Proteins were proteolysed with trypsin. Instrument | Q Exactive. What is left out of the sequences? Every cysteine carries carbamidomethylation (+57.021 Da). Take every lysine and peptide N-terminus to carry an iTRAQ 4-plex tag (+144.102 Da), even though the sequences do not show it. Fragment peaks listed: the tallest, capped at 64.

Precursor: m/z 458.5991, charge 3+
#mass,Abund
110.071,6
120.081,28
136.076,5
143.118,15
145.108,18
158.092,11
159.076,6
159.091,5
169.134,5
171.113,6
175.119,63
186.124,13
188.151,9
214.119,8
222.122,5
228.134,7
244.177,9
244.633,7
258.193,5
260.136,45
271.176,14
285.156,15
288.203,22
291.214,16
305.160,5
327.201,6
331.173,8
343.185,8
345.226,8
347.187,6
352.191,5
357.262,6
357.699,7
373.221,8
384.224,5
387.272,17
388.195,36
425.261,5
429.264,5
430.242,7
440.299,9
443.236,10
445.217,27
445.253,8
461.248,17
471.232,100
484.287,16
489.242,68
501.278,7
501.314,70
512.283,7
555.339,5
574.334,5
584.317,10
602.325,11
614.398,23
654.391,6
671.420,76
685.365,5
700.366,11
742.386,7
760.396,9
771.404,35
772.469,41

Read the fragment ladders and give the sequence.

Precursor: m/z 458.5991; charge: 3+; neutral mass: 1372.775 Da.

y ions, from the C-terminus, starting at water plus a proton (19.018):
y1 175.119: +156.101 = R
y2 288.203: +113.084 = L/I
y3 387.272: +99.069 = V
y4 501.314: +114.042 = N
y5 614.398: +113.084 = L/I
y6 671.420: +57.022 = G
y7 772.469: +101.049 = T
Step from the final y ion to the whole peptide (MH+): 601.31 = an unassigned stretch

From the N-terminus, the b series, with one proton (1.007) as its origin:
b1 260.136: +259.129 = D with the terminal +144.10
b2 331.173: +71.037 = A
b3 388.195: +57.022 = G
b4 489.242: +101.047 = T
b5 602.325: +113.083 = L/I
b7 760.396: +158.071 = a gap, perhaps A + S, or G + T

DAGTITGLNVLR is the matched peptide, and its calculated mass is 1372.780 Da. Note that the steps do not separate L from I.

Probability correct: 99%
Fragment assignments:
m/z 143.118: int(GL-CO)
m/z 145.108: cleaved tag
m/z 158.092: y1-NH3
m/z 159.076: int(GT)
m/z 171.113: int(GL)
m/z 175.119: y1
m/z 186.124: int(NV-CO)
m/z 214.119: int(NV)
m/z 228.134: int(LN)
m/z 260.136: b1
m/z 271.176: y2-NH3
m/z 285.156: int(GLN)
m/z 288.203: y2
m/z 327.201: int(LNV)
m/z 331.173: b2
m/z 384.224: int(GLNV)
m/z 387.272: y3
m/z 388.195: b3
m/z 461.248: a4
m/z 471.232: b4-H2O
m/z 484.287: y4-NH3
m/z 489.242: b4
m/z 501.314: y4
m/z 574.334: a5
m/z 584.317: b5-H2O
m/z 602.325: b5
m/z 614.398: y5
m/z 654.391: y6-NH3
m/z 671.420: y6
m/z 685.365: b6-H2O
m/z 742.386: b7-H2O
m/z 760.396: b7
m/z 772.469: y7